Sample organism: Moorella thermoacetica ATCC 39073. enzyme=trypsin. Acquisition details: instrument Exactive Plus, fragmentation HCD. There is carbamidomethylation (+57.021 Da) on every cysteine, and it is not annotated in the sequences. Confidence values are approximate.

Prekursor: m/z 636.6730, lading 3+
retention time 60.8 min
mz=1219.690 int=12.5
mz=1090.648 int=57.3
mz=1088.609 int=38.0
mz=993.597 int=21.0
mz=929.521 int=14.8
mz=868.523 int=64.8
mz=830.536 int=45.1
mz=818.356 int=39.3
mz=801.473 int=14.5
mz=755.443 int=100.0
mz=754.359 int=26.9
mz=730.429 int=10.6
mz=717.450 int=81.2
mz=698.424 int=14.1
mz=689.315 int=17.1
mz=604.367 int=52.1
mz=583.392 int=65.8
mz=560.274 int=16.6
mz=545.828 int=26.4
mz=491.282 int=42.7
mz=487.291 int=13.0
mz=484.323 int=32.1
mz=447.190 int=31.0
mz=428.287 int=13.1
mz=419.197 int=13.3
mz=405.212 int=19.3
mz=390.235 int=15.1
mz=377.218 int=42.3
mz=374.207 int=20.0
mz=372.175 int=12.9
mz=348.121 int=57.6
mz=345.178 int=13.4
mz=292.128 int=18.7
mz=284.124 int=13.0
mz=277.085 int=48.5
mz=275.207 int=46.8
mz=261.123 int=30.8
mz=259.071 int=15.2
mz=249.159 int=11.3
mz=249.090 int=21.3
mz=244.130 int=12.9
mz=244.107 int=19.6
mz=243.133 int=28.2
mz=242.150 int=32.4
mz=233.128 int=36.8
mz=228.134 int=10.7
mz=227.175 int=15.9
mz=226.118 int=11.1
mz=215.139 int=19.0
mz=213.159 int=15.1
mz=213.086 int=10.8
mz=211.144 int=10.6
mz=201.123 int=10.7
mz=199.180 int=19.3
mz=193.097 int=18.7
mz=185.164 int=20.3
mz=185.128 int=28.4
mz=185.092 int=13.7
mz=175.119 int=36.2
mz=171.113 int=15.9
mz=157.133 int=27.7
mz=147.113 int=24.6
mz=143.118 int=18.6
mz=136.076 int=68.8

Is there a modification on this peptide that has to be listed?
Yes. What should be reported: oxidation on M1.

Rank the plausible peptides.
M[+15.9949]EAVLEEPYILITDKK (0.99)

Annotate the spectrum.
imm Y (136.076), int(AV-CO) (143.118), y1+ (147.113), int(AV) (171.113), int(VL-CO) (185.164), int(IL-CO) (199.180), b2-CH4SO+ (213.086), int(VL) (213.159), int(IT) (215.139), int(IL) (227.175), int(PY-CO) (233.128), int(LE) (243.133), int(DK) (244.130), a2+ (249.090), int(PY) (261.123), y2+ (275.207), b2+ (277.085), b3-CH4SO+ (284.124), int(TDK) (345.178), b3+ (348.121), int(LEE) (372.175), int(PYI) (374.207), y3+ (390.235), a4+ (419.197), b4+ (447.190), int(PYIL) (487.291), y4+ (491.282), y9++ (545.828), b5+ (560.274), y5+ (604.367), b6+ (689.315), y6+ (717.450), b7-CH4SO+ (754.359), b7+ (818.356), y7+ (830.536), y8+ (993.597), y9+ (1090.648), y10+ (1219.690)